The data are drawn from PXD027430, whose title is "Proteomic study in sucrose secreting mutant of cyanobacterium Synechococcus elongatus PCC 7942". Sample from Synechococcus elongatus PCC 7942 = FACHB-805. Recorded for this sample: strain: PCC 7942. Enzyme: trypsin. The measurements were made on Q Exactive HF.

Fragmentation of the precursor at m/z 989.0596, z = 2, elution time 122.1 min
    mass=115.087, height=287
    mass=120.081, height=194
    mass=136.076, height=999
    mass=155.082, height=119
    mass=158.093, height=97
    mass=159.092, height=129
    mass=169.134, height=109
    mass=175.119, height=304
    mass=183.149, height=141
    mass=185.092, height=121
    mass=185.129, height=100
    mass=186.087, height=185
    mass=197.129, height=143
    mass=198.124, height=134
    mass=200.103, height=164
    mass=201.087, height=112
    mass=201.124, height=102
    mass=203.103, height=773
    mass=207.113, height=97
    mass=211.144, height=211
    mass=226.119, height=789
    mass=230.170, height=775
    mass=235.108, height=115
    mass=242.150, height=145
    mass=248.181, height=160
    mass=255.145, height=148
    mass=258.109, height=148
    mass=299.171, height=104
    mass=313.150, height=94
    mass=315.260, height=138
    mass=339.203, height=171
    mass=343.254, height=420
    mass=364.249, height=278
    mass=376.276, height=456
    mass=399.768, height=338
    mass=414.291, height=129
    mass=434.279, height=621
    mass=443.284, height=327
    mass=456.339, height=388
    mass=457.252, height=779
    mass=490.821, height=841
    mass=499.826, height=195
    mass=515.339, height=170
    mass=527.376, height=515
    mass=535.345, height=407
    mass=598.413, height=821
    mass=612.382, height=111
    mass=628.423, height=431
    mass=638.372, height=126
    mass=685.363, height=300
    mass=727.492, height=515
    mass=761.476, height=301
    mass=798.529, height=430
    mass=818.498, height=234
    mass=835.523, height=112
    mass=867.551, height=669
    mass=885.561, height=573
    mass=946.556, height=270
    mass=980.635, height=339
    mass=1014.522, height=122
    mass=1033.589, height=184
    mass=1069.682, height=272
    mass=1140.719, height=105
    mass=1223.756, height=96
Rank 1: [+229.1629]-AITLVASIAATYAEGLPS
Match confidence: 95%
Other possibilities: none found
Mods: a TMT 6/10/11-plex tag on the N-terminus
Theoretical neutral mass: 1976.1033 Da
Bonds covered: 9 of 17
Taxon: Synechococcus elongatus
Order not shown by the fragments: A1-I2, I8-A9, T11-L16, P17-S18
Marked peaks: 203.103: y2, 414.291: b2, 515.339: b3, 628.423: b4, 727.492: b5, 798.529: b6, 885.561: b7, 1069.682: b9, 1140.719: b10, 185.092: y2-H2O, 867.551: b7-H2O, 980.635: b8-H2O, 1223.756: b11-H2O, 258.109: internal AEG, 136.076: immonium Y, 230.170: whole tag